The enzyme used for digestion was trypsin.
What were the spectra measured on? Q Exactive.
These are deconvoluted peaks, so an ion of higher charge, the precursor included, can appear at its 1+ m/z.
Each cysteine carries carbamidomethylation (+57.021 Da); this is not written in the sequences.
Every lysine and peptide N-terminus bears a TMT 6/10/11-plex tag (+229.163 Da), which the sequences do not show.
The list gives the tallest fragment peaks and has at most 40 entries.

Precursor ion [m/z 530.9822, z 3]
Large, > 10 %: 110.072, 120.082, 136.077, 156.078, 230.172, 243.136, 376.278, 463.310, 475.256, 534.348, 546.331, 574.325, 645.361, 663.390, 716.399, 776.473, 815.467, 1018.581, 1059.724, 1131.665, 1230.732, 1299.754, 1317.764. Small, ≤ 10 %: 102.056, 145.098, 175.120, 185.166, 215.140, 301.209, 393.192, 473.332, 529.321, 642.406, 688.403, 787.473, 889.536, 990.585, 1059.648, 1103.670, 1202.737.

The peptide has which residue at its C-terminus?
That is alanine (A).

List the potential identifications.
MNKGELVSAIA, 0.99

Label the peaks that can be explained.
475.26 b2; 889.54 b4; 1018.58 b5; 1131.67 b6; 1230.73 b7; 1317.76 b8; 1299.75 b8-18; 990.59 a5; 1103.67 a6; 1202.74 a7; 102.06 E immonium; 230.17 cleaved tag

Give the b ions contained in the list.
b2, b4, b5, b6, b7 and b8.

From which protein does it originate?
DNA-binding protein HU family (hupB3, Q0K1U9), residues 1 to 11.

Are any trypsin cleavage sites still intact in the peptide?
The count is 1, after K3.